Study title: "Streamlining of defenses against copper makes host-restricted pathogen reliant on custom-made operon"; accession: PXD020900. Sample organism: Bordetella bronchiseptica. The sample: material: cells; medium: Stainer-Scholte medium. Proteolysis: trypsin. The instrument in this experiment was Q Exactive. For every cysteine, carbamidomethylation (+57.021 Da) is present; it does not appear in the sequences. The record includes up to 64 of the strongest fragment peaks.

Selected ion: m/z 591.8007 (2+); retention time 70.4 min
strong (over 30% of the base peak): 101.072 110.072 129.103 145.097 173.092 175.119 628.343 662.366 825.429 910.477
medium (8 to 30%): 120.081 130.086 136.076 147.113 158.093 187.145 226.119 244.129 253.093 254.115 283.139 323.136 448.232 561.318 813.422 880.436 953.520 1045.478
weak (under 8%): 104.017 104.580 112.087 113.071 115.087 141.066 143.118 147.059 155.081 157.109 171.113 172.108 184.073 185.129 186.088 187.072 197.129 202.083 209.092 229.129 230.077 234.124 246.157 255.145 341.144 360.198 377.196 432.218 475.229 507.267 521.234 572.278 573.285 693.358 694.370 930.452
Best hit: NDKYTLAMAR [secure]
Modifications: none
Elemental formula: C50H83N15O16S
Calculated mass: 1181.5863 Da
Explained intensity: 32%
Bond coverage: 8 of 9
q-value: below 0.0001
Protein: Peptidyl-prolyl cis-trans isomerase (L490_1506, A0ABR4RAL3)
Observed mass: 1181.587 Da
Order not shown by the fragments: N1-D2
Matched peaks: imm. R-NH3 = 112.087, imm. Y = 136.076, y1-H2O = 157.109, y1-NH3 = 158.093, y1 = 175.119, a2 = 202.083, y2-NH3 = 229.129, b2 = 230.077, y2 = 246.157, b3-NH3 = 341.144, y3 = 377.196, y4 = 448.232, b4 = 521.234, y5 = 561.318, y6 = 662.366, y7 = 825.429, y8 = 953.520